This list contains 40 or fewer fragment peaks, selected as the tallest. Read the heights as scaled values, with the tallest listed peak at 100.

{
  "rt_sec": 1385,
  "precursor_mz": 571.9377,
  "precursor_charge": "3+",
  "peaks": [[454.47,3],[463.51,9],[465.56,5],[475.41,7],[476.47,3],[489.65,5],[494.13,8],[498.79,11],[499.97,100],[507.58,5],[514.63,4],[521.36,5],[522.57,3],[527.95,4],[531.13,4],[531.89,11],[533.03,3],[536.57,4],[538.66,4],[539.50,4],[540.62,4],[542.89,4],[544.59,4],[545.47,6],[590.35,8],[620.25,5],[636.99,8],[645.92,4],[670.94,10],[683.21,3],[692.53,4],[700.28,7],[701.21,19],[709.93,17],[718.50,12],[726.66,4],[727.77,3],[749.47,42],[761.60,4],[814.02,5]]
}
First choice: DTPQE(-18.01)RDTAQDGSAIK, 0.35 / DTPQERDT(-18.01)AQDGSAIK, 0.15 / DTPQERD(-18.01)TAQDGSAIK, 0.15 / DT(-18.01)PQERDTAQDGSAIK, 0.10
Assigned peaks (best match): 475.41 [y5], 590.35 [y6], 718.50 [y7], 701.21 [y13^2], 749.47 [y14^2], 499.97 [y14^3], 463.51 [b8^2], 498.79 [b9^2]

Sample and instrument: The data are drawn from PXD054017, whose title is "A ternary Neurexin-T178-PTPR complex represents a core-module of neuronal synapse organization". Species in the dataset: Mus musculus and Rattus norvegicus. Conditions of this sample: material: brain membrane fraction; treatment: affinity purification with anti-NRX1A; method: Orbitrap Elite, CID top10. enzyme=trypsin. Fragmentation | CID. Fragment m/z values are accurate only to about 0.5.